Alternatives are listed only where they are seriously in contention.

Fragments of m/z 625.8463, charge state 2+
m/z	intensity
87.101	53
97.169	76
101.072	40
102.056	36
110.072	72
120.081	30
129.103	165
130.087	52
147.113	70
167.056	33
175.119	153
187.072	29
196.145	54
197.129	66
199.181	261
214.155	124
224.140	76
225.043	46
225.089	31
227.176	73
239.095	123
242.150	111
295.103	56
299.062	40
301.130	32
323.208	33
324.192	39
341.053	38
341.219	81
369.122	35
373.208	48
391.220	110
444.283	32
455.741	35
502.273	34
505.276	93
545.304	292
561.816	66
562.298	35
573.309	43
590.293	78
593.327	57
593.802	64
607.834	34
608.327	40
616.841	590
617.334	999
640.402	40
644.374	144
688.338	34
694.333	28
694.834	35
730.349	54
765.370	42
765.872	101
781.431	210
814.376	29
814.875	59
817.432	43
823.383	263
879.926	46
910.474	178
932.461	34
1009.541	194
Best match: QLVEHVGALER, 99%
Formula: C54H91N17O17
Calculated mass: 1249.6779 Da
Intensity explained: 59%
Backbone bonds with an ion: 7 of 10
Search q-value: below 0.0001
Species: Drosophila melanogaster
Precursor neutral mass: 1249.678 Da
Order not fixed by the main ion series: G7-E10
Labelled peaks: 617.334 p-NH3++, 616.841 p-H2O++, 545.304 y5, 781.431 y7, 1009.541 y9, 910.474 y8, 175.119 y1, 644.374 y6, 214.155 a2, 242.150 b2, 391.220 y7++, 505.276 y9++, 341.219 b3, 590.293 b5-NH3, 224.140 b2-H2O, 110.072 imm(H), 561.816 y10++, 101.072 a1, 324.192 b3-NH3, 102.056 imm(E), 455.741 y8++, 323.208 b3-H2O

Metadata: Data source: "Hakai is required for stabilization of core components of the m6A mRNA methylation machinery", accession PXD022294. organism=Drosophila melanogaster. Proteolytic enzyme: trypsin. The spectra come from Q Exactive Plus, and fragmentation was by HCD.